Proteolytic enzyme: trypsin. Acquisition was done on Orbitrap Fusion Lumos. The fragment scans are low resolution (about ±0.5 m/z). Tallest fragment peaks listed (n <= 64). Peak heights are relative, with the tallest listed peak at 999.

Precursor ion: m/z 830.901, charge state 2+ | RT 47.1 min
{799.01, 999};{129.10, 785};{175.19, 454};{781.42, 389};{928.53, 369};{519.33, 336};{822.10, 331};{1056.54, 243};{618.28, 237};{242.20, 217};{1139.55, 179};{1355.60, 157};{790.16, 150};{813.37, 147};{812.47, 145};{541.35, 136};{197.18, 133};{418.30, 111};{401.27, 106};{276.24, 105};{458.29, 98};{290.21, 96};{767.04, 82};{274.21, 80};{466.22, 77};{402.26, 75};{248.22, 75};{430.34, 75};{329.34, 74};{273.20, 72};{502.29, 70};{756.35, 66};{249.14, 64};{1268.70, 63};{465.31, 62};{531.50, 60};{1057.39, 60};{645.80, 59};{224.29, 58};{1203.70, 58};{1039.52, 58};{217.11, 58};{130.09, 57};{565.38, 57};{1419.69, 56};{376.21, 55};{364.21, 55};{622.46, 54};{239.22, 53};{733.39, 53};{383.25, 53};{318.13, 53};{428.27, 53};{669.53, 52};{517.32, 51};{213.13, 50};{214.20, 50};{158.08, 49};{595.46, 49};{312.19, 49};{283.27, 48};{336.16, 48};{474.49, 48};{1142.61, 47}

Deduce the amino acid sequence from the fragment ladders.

The precursor, m/z 830.901 with charge state 2+, has neutral mass 1659.787 Da.

The y series goes from the C-terminus, and its starting value is water plus a proton (19.018):
y1 175.19: +156.17 = R
y2 290.21: +115.02 = D
y3 418.30: +128.09 = K/Q
y4 519.33: +101.03 = T
y5 618.28: +98.95 = V
y6 781.42: +163.14 = Y
y7 928.53: +147.11 = F
y8 1056.54: +128.01 = K/Q
y9 1203.70: +147.16 = tentatively F, or M(+15.99)
y11 1419.69: +215.99 = a gap consistent with D + T, or E + S
Whole peptide (MH+) minus the last y ion: 241.10 = a gap consistent with K/Q + L/I

b ions: N-terminus first, starting mass one proton (1.007):
b2 242.20: +241.19 = a gap consistent with K/Q + L/I
b3 329.34: +87.14 = S
b4 458.29: +128.95 = E
b6 733.39: +275.10 = a gap consistent with C(+57.02) + D, or F + K/Q, or K/Q + M(+15.99)
b? 1142.61: +409.22 = a stretch of undetermined residues

Partial sequence: (241.19 Da)SE(147.16 Da)(K/Q)FYVT(K/Q)DR.

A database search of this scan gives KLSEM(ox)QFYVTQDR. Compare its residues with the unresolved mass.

The gap of 241.19 is KL, calculated 241.179.
The gap of 147.16 is M(ox), calculated 147.035.
Calculated mass 1659.793 Da; observed 1659.787 Da.

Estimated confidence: secure
Peaks accounted for: 158.08 = y1-NH3; 175.19 = y1; 224.29 = b2-H2O; 242.20 = b2; 273.20 = y2-NH3; 290.21 = y2; 312.19 = b3-NH3; 329.34 = b3; 401.27 = y3-NH3; 418.30 = y3; 430.34 = a4; 458.29 = b4; 502.29 = y4-NH3; 519.33 = y4; 618.28 = y5; 733.39 = b6; 767.04 = y12²⁺; 781.42 = y6; 822.10 = parent-H2O²⁺; 928.53 = y7; 1039.52 = y8-NH3; 1056.54 = y8; 1057.39 = y8 13C; 1142.61 = b9; 1203.70 = y9; 1419.69 = y11